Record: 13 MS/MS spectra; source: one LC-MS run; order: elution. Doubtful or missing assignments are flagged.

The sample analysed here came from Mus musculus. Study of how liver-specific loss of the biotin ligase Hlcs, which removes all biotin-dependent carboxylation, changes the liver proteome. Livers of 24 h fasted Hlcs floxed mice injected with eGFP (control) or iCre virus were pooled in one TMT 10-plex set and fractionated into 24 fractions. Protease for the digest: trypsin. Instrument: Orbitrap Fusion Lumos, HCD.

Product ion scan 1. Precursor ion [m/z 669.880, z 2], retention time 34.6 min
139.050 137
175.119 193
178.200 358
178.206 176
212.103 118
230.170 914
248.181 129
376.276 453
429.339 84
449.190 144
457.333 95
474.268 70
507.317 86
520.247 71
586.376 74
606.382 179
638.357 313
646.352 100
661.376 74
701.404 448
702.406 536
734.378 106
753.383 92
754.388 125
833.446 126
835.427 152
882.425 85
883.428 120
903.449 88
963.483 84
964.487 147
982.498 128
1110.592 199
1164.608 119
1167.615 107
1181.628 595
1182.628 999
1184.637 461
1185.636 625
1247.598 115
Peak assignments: 376.276 -> y1, 507.317 -> y2, 638.357 -> y3, 753.383 -> y4, 882.425 -> y5, 457.333 -> b2, 586.376 -> b3, 701.404 -> b4, 963.483 -> b6, 429.339 -> a2, 230.170 -> whole tag
Likeliest peptide: K[TMT6plex]VEDMMK[TMT6plex] (65%); or [TMT6plex]-KVEDMMK[TMT6plex] (15%)

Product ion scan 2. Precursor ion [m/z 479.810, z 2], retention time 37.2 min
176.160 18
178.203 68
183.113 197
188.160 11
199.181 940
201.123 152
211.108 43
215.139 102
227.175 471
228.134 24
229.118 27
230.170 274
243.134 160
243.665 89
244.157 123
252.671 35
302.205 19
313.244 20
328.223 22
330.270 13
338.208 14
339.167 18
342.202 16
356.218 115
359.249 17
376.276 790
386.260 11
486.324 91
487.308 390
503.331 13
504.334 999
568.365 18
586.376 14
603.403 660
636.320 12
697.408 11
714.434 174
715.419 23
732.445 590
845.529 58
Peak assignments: 376.276 -> y1, 504.334 -> y3, 603.403 -> y4, 302.205 -> y4^2, 845.529 -> y6, 243.134 -> b2, 356.218 -> b3, 359.249 -> y1-17, 486.324 -> y3-18, 487.308 -> y3-17, 586.376 -> y4-17, 338.208 -> b3-18, 215.139 -> a2, 328.223 -> a3, 228.134 -> int(VAG), 342.202 -> int(ELV), 230.170 -> whole tag
Likeliest peptide: LELVAGK[TMT6plex] (95%)
Mods: a TMT 6/10/11-plex tag on K7
Theoretical neutral mass: 957.6062 Da
Source protein: CDGSH iron-sulfur domain-containing protein 3, mitochondrial (Cisd3, B1AR13)
Location: 59-65

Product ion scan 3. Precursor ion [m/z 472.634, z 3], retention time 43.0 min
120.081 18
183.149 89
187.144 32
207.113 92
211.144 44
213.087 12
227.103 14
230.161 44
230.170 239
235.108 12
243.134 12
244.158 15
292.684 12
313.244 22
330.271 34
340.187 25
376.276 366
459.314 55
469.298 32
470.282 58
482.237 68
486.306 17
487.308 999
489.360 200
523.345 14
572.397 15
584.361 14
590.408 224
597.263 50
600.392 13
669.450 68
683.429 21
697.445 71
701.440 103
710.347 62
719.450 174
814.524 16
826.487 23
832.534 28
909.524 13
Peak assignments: 376.276 -> y1, 489.360 -> y2, 590.408 -> y3, 719.450 -> y4, 832.534 -> y5, 487.308 -> b2, 244.158 -> b2^2, 584.361 -> b3, 292.684 -> b3^2, 697.445 -> b4, 826.487 -> b5, 572.397 -> y3-18, 701.440 -> y4-18, 814.524 -> y5-18, 469.298 -> b2-18, 470.282 -> b2-17, 909.524 -> b6-18, 330.271 -> a1, 459.314 -> a2, 669.450 -> a4, 183.149 -> int(PL-28), 211.144 -> int(PL), 227.103 -> int(EP), 243.134 -> int(LE), 340.187 -> int(EPL), 230.170 -> whole tag
Likeliest peptide: K[TMT6plex]EPLETLK[TMT6plex] (50%); or [TMT6plex]-KEPLETLK[TMT6plex] (40%)

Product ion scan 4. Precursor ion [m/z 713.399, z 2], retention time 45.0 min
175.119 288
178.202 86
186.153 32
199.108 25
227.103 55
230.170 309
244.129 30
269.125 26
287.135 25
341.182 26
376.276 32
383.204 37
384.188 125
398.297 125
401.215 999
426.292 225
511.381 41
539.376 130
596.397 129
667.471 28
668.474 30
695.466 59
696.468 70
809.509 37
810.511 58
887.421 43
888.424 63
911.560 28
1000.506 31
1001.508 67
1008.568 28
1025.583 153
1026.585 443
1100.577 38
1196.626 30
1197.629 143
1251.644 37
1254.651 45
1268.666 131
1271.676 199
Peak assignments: 175.119 -> y1, 401.215 -> y3, 887.421 -> y8, 1000.506 -> y9, 426.292 -> b2, 539.376 -> b3, 596.397 -> b4, 695.466 -> b5, 809.509 -> b6, 1025.583 -> b8, 287.135 -> y2-17, 383.204 -> y3-18, 384.188 -> y3-17, 398.297 -> a2, 511.381 -> a3, 667.471 -> a5, 199.108 -> int(PE-28), 227.103 -> int(PE), 230.170 -> whole tag
Likeliest peptide: [TMT6plex]-PVIGVNTDPER (99%)
Mods: a TMT 6/10/11-plex tag on the N-terminus
Theoretical neutral mass: 1424.7826 Da
Source protein: NAD kinase 2, mitochondrial (Nadk2, Q8C5H8)
Location: 165-175

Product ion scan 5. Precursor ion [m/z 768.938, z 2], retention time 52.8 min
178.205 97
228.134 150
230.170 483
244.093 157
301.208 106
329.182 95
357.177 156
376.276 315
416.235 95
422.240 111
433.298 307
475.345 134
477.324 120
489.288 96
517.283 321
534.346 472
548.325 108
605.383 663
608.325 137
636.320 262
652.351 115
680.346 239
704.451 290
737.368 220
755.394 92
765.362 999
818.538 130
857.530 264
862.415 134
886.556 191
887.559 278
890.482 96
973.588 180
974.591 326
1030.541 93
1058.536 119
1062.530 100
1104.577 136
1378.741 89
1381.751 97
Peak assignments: 376.276 -> y1, 433.298 -> y2, 548.325 -> y3, 857.530 -> y6, 301.208 -> b1, 517.283 -> b3, 680.346 -> b4, 890.482 -> b6, 1104.577 -> b8, 489.288 -> a3, 652.351 -> a4, 230.170 -> whole tag
Likeliest peptide: [TMT6plex]-ASEYPLVDGK[TMT6plex] (99%)
Mods: a TMT 6/10/11-plex tag on the N-terminus and a TMT 6/10/11-plex tag on K10
Theoretical neutral mass: 1535.8601 Da
Source protein: Hydroxymethylglutaryl-CoA synthase, mitochondrial (Hmgcs2, P54869)
Location: 247-256

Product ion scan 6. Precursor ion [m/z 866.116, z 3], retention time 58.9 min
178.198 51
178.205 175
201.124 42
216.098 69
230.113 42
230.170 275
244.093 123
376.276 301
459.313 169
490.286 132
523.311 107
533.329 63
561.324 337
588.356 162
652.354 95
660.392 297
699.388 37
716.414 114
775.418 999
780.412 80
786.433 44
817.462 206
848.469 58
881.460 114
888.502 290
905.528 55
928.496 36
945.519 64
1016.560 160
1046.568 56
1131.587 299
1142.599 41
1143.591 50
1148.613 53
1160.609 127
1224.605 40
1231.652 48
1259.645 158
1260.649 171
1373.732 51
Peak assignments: 376.276 -> y1, 523.311 -> y2, 652.354 -> y3, 780.412 -> y4, 881.460 -> y5, 1224.605 -> y8, 490.286 -> b2, 561.324 -> b3, 660.392 -> b4, 775.418 -> b5, 888.502 -> b6, 1016.560 -> b7, 1131.587 -> b8, 1259.645 -> b9, 459.313 -> y2-64, 588.356 -> y3-64, 716.414 -> y4-64, 817.462 -> y5-64, 945.519 -> y6-64, 1046.568 -> y7-64, 1160.609 -> y8-64, 533.329 -> a3, 1231.652 -> a9, 216.098 -> int(NT), 230.113 -> int(TQ), 244.093 -> int(QD), 230.170 -> whole tag, 1260.649 -> b9 isotope
Likeliest peptide: [TMT6plex]-PYAVDLQDQINTQTQEM[Oxidation]K[TMT6plex] (99%)
Mods: a TMT 6/10/11-plex tag on the N-terminus, oxidation on M17 and a TMT 6/10/11-plex tag on K18
Theoretical neutral mass: 2595.3256 Da
Source protein: Apolipoprotein A-IV (Apoa4, P06728)
Location: 137-154

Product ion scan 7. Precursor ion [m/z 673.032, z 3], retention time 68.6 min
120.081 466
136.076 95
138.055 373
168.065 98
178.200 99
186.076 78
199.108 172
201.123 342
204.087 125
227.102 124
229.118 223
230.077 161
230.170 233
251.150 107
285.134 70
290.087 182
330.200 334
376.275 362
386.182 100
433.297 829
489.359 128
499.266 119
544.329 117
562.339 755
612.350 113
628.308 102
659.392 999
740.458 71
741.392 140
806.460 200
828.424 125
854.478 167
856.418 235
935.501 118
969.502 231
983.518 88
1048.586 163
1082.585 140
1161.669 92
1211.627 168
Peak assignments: 376.275 -> y1, 433.297 -> y2, 562.339 -> y3, 659.392 -> y4, 330.200 -> y4^2, 806.460 -> y5, 935.501 -> y6, 1048.586 -> y7, 1161.669 -> y8, 229.118 -> b2, 856.418 -> b7, 969.502 -> b8, 1082.585 -> b9, 1211.627 -> b10, 544.329 -> y3-18, 201.123 -> a2, 828.424 -> a7, 199.108 -> int(PE-28), 227.102 -> int(PE), 251.150 -> int(HL), 285.134 -> int(FH), 386.182 -> int(TFH), 499.266 -> int(LTFH), 120.081 -> imm(F), 230.170 -> whole tag
Likeliest peptide: VEELTFHLLEFPEGK[TMT6plex] (99%)
Mods: a TMT 6/10/11-plex tag on K15
Theoretical neutral mass: 2016.0771 Da
Source protein: Calcium-independent phospholipase A2-gamma (Pnpla8, Q8K1N1)
Location: 377-391

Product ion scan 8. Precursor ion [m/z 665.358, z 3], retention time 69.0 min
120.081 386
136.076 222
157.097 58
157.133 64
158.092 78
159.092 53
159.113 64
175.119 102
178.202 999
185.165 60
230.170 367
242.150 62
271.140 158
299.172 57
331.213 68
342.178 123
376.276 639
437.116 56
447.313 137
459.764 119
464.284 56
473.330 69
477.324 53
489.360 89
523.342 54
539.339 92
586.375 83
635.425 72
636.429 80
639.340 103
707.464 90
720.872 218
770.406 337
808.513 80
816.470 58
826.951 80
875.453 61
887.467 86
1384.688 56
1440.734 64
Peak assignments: 376.276 -> y1, 331.213 -> y3^2, 459.764 -> y6^2, 639.340 -> y9^2, 1440.734 -> y10, 720.872 -> y10^2, 770.406 -> y11^2, 826.951 -> y12^2, 157.097 -> b2, 271.140 -> b3, 342.178 -> b4, 299.172 -> int(NAI), 136.076 -> imm(Y), 230.170 -> whole tag
Likeliest peptide: GVNAIVYMIDAADREK[TMT6plex] (99%)
Mods: a TMT 6/10/11-plex tag on K16
Theoretical neutral mass: 1993.0506 Da
Source protein: ADP-ribosylation factor-like protein 8B (Arl8b, Q9CQW2)
Location: 88-103

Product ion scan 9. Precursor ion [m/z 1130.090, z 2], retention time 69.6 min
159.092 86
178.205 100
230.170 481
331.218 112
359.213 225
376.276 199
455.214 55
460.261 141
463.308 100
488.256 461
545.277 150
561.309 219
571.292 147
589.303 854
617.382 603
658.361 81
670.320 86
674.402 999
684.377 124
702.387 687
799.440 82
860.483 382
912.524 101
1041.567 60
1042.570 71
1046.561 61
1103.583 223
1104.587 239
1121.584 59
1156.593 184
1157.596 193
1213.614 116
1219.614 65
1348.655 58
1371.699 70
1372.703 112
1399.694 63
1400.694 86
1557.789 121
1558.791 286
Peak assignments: 376.276 -> y1, 463.308 -> y2, 617.382 -> y4, 674.402 -> y5, 860.483 -> y6, 1046.561 -> y7, 1103.583 -> y8, 1557.789 -> y12, 359.213 -> b1, 488.256 -> b2, 589.303 -> b3, 702.387 -> b4, 799.440 -> b5, 912.524 -> b6, 1041.567 -> b7, 1156.593 -> b8, 1213.614 -> b9, 1399.694 -> b10, 571.292 -> b3-18, 684.377 -> b4-18, 331.218 -> a1, 460.261 -> a2, 561.309 -> a3, 1371.699 -> a10, 1121.584 -> parent-17^2, 455.214 -> int(PLED), 159.092 -> imm(W), 230.170 -> whole tag, 1042.570 -> b7 isotope, 1104.587 -> y8 isotope, 1157.596 -> b8 isotope, 1372.703 -> a10 isotope, 1400.694 -> b10 isotope
Likeliest peptide: [TMT6plex]-EETLPLEDGWWGPGSK[TMT6plex] (99%)
Mods: a TMT 6/10/11-plex tag on the N-terminus and a TMT 6/10/11-plex tag on K16
Theoretical neutral mass: 2258.1625 Da
Source protein: Epoxide hydrolase 1 (Ephx1, Q9D379)
Location: 24-39

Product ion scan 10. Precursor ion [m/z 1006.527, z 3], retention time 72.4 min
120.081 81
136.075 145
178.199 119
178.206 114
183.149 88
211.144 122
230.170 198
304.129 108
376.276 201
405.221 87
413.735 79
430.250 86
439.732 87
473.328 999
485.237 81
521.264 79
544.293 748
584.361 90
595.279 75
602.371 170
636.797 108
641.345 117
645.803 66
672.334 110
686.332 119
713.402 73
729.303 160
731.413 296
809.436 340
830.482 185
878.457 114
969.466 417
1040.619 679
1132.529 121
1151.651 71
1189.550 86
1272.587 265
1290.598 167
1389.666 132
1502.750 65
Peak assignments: 376.276 -> y1, 473.328 -> y2, 602.371 -> y3, 731.413 -> y4, 830.482 -> y5, 1040.619 -> y7, 430.250 -> b2, 544.293 -> b3, 641.345 -> b4, 809.436 -> b6, 969.466 -> b7, 1132.529 -> b8, 1189.550 -> b9, 1290.598 -> b10, 1389.666 -> b11, 1502.750 -> b12, 584.361 -> y3-18, 713.402 -> y4-18, 1151.651 -> y8-17, 1272.587 -> b10-18, 183.149 -> int(PL-28), 211.144 -> int(PL), 120.081 -> imm(F), 136.075 -> imm(Y), 230.170 -> whole tag
Likeliest peptide: [TMT6plex]-EANPPAC[Carbamidomethyl]YGTVLAEFQPLVEEPK[TMT6plex] (99%)
Mods: a TMT 6/10/11-plex tag on the N-terminus, carbamidomethylation on C7 and a TMT 6/10/11-plex tag on K23
Theoretical neutral mass: 3016.5622 Da
Source protein: Albumin (Alb, P07724)
Location: 387-409

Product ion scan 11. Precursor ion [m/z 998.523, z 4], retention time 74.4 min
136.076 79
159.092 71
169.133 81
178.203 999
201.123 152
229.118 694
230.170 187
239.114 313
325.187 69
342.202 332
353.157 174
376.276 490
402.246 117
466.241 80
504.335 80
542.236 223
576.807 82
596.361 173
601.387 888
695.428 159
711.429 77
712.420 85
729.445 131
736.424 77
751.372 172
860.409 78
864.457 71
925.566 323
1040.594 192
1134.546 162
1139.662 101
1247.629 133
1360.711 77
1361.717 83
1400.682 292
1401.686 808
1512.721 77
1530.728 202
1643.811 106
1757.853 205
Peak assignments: 376.276 -> y1, 504.335 -> y2, 601.387 -> y3, 729.445 -> y4, 925.566 -> y6, 1040.594 -> y7, 1139.662 -> y8, 712.420 -> y4-17, 1360.711 -> b10-17, 325.187 -> int(PVQ), 342.202 -> int(IID), 136.076 -> imm(Y), 230.170 -> whole tag, 1361.717 -> b10-17 isotope
Likeliest peptide: [TMT6plex]-LLPALTDNYM[Oxidation]YLIIDEDTQEAAIVDPVQPQK[TMT6plex] (60%)

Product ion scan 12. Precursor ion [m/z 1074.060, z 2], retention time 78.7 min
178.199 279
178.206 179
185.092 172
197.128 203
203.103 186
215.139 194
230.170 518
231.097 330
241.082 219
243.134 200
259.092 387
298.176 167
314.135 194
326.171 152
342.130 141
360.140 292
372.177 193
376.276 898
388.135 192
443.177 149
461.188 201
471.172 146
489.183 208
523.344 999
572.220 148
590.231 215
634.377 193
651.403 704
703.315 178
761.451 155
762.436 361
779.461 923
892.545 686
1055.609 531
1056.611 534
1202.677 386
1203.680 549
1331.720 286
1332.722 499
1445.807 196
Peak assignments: 376.276 -> y1, 523.344 -> y2, 651.403 -> y3, 779.461 -> y4, 892.545 -> y5, 1055.609 -> y6, 1202.677 -> y7, 1331.720 -> y8, 215.139 -> b2, 703.315 -> b6, 634.377 -> y3-17, 761.451 -> y4-18, 762.436 -> y4-17, 197.128 -> b2-18, 298.176 -> b3-18, 185.092 -> int(TT-18), 203.103 -> int(TT), 231.097 -> int(TE), 241.082 -> int(EE-18), 243.134 -> int(EI), 259.092 -> int(EE), 342.130 -> int(TEE-18), 360.140 -> int(TEE), 372.177 -> int(EEI), 388.135 -> int(EEE), 461.188 -> int(TTEE), 489.183 -> int(TEEE), 230.170 -> whole tag, 1056.611 -> y6 isotope, 1203.680 -> y7 isotope
Likeliest peptide: ITTEEEIEFYIQQFK[TMT6plex] (99%)
Mods: a TMT 6/10/11-plex tag on K15
Theoretical neutral mass: 2146.1037 Da
Source protein: Bifunctional epoxide hydrolase 2 (Ephx2, P34914)
Location: 440-454

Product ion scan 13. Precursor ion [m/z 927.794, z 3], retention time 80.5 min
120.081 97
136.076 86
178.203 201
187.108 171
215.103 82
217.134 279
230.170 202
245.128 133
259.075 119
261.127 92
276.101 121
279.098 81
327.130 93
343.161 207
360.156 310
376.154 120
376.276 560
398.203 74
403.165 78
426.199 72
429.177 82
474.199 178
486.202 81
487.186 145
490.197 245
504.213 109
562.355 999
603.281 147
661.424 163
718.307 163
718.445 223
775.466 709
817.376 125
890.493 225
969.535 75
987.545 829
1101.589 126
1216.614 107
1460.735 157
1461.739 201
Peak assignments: 376.276 -> y1, 562.355 -> y2, 661.424 -> y3, 718.445 -> y4, 775.466 -> y5, 890.493 -> y6, 987.545 -> y7, 1101.589 -> y8, 1216.614 -> y9, 1460.735 -> y11, 215.103 -> b2, 343.161 -> b3, 490.197 -> b4, 603.281 -> b5, 718.307 -> b6, 817.376 -> b7, 969.535 -> y7-18, 426.199 -> b4-64, 187.108 -> a2, 217.134 -> int(PF-28), 245.128 -> int(PF), 261.127 -> int(M[Oxidation]L), 276.101 -> int(QM[Oxidation]), 279.098 -> int(YD), 327.130 -> int(DNP), 360.156 -> int(PFD), 376.154 -> int(M[Oxidation]LD), 474.199 -> int(PFDN), 504.213 -> int(QM[Oxidation]LD), 120.081 -> imm(F), 136.076 -> imm(Y), 230.170 -> whole tag, 1461.739 -> y11 isotope
Likeliest peptide: DVQM[Oxidation]LDVYDLIPFDNPDGGVWK[TMT6plex] (99%)
Mods: oxidation on M4 and a TMT 6/10/11-plex tag on K22
Theoretical neutral mass: 2780.3570 Da
Source protein: Alpha-mannosidase 2 (Man2a1, P27046)
Location: 127-148